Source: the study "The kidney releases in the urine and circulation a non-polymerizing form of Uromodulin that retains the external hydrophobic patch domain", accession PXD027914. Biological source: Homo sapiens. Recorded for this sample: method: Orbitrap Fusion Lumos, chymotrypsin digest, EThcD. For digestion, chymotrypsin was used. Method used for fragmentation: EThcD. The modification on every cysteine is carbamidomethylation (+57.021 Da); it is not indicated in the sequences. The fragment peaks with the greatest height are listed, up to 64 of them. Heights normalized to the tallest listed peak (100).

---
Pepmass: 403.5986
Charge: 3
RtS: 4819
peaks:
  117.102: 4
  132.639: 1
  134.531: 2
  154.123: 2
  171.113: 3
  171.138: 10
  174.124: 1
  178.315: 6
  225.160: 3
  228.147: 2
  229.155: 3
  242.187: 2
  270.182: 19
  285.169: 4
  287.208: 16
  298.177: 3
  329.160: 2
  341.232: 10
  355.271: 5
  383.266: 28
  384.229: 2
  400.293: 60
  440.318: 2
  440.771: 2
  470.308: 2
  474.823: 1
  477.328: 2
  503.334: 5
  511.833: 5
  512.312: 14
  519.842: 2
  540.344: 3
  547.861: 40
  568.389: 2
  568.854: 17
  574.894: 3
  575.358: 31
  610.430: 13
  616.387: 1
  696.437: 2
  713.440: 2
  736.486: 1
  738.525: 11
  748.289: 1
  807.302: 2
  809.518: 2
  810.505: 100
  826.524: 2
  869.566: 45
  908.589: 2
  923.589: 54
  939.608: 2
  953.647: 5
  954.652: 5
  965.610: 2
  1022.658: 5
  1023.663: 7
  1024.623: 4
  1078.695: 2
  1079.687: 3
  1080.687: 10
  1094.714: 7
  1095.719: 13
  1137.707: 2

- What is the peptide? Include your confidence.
  1) LGVLLPKMKPL, 99%

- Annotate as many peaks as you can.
    810.505 z7
  400.293 c4
  923.589 z8
  869.566 c8
  547.861 c10²⁺
  383.266 b4
  270.182 b3
  287.208 c3
  610.430 c6
  738.525 c7
  1080.687 z10+H
  341.232 z3
  1023.663 z9+H
  1094.714 c10
  1022.658 z9
  511.833 z9²⁺
  355.271 a4
  1079.687 z10
  229.155 y2
  540.344 z10²⁺
  171.113 b2
  470.308 y8²⁺
  519.842 y9²⁺
  826.524 y7
  713.440 y6
  939.608 y8
  242.187 a3
  616.387 y5

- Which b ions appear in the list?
  b2, b3 and b4.

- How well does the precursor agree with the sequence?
  The m/z should be 403.5982 in theory, so the error is +1.1 ppm.